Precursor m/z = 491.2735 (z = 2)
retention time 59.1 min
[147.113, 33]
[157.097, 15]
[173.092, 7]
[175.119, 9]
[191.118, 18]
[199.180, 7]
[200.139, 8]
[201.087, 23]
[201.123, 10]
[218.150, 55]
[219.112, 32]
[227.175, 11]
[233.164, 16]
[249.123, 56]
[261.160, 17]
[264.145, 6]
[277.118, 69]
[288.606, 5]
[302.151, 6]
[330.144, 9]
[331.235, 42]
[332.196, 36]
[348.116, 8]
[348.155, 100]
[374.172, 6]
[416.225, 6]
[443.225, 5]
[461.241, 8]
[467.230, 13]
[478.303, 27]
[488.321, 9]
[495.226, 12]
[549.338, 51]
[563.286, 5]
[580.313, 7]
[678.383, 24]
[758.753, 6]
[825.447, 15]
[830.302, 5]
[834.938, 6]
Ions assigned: 147.113 = y1, 157.097 = b2, 200.139 = y2-H2O, 201.123 = y2-NH3, 218.150 = y2, 330.144 = internal FEA-H2O, 331.235 = y3, 332.196 = internal AFL, 348.155 = internal FEA, 461.241 = internal EAFL, 478.303 = y4, 495.226 = internal FEAF, 549.338 = y5, 678.383 = y6, 825.447 = y7
Call: GVFEAFLAK
Certainty: 99%
Could also be: -
PTMs: none | Monoisotopic mass: 980.5331 Da | Bond coverage: 7 of 8 | Species: Madurella mycetomatis | Precursor neutral mass: 980.532 Da | Order not fixed by the main ion series: G1-V2

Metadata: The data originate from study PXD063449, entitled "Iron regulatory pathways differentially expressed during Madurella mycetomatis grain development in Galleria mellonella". Origin (species): Madurella mycetomatis. The peptides come from proteins digested with trypsin. For these measurements the instrument was Q Exactive and fragmentation was done by HCD.